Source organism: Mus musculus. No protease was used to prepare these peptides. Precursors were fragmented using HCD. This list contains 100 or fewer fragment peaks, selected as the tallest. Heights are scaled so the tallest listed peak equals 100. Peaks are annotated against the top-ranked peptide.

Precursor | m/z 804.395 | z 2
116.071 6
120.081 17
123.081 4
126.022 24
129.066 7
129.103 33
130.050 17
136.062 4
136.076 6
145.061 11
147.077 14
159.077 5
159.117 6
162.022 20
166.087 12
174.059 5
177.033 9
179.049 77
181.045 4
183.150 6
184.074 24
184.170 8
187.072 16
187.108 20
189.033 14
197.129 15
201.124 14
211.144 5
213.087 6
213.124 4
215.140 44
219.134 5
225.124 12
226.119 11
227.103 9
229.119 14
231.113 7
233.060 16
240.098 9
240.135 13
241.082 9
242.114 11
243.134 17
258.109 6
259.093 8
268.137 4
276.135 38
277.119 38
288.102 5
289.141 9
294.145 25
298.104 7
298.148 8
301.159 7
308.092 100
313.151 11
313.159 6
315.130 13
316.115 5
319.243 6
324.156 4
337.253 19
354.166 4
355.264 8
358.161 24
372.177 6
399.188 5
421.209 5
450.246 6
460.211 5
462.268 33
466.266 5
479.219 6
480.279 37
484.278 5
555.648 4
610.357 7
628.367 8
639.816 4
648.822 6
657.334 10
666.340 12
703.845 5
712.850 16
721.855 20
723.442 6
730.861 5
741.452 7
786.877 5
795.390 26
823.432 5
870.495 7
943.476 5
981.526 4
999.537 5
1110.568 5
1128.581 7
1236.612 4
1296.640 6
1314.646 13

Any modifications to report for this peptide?
No modification to report.

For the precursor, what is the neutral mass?
1606.775 Da, obtained as 2 × (m/z − 1.00728).

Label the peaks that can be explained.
{"120.081": "immonium F", "166.087": "y1", "215.140": "a2", "225.124": "b2-H2O", "243.134": "b2", "276.135": "y2-H2O", "277.119": "y2-NH3", "294.145": "y2", "298.104": "int EEG-H2O", "315.130": "int GEQ", "316.115": "int EEG", "354.166": "b3-H2O", "372.177": "b3", "610.357": "b5-H2O", "628.367": "b5", "648.822": "b11-H2O++", "712.850": "b12-H2O++", "721.855": "b12++", "723.442": "b6-H2O", "730.861": "y12-H2O++", "741.452": "b6", "795.390": "p-H2O++", "870.495": "b7", "981.526": "b8-H2O", "999.537": "b8", "1110.568": "b9-H2O", "1128.581": "b9", "1236.612": "y10", "1296.640": "b11-H2O", "1314.646": "b11"}

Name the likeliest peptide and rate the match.
EIEKKLEEEGEQF
Conf.: 99%

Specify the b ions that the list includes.
b2, b3, b5, b6, b7, b8, b9, b11 and b12.